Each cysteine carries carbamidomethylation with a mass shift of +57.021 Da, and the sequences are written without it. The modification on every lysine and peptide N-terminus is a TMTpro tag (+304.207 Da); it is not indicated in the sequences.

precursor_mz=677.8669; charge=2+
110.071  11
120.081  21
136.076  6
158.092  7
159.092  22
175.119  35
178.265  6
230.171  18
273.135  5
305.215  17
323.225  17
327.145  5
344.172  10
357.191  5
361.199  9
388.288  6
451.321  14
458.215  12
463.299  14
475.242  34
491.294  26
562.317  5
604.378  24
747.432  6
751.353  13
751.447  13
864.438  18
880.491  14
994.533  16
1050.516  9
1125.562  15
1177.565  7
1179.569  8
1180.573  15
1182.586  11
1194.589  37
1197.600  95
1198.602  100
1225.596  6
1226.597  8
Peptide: WIFENWR
Confidence in the match: 99%
Mods: only the fixed ones
Share of listed intensity explained: 42%
Bond coverage: 6 of 6
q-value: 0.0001
Organism: Mus musculus
Measured neutral mass: 1353.719 Da
Peak identities:
110.071  11 <none>
120.081  21 <F immonium>
136.076  6 <none>
158.092  7 <y1-NH3>
159.092  22 <W immonium>
175.119  35 <y1>
178.265  6 <none>
230.171  18 <none>
273.135  5 <none>
305.215  17 <whole tag>
323.225  17 <none>
327.145  5 <none>
344.172  10 <y2-NH3>
357.191  5 <none>
361.199  9 <y2>
388.288  6 <none>
451.321  14 <none>
458.215  12 <y3-NH3>
463.299  14 <a1>
475.242  34 <y3>
491.294  26 <b1>
562.317  5 <none>
604.378  24 <b2>
747.432  6 <none>
751.353  13 <y5>
751.447  13 <b3>
864.438  18 <y6>
880.491  14 <b4>
994.533  16 <b5>
1050.516  9 <none>
1125.562  15 <none>
1177.565  7 <none>
1179.569  8 <none>
1180.573  15 <none>
1182.586  11 <none>
1194.589  37 <none>
1197.600  95 <none>
1198.602  100 <none>
1225.596  6 <none>
1226.597  8 <none>

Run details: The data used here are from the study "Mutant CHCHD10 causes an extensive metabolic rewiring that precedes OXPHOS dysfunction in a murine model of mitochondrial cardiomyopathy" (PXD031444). Species: Mus musculus. Experimental condition: material: heart. Peptides were generated by digestion with trypsin. The measurements used Orbitrap Fusion Lumos as the mass spectrometer and HCD for fragmentation.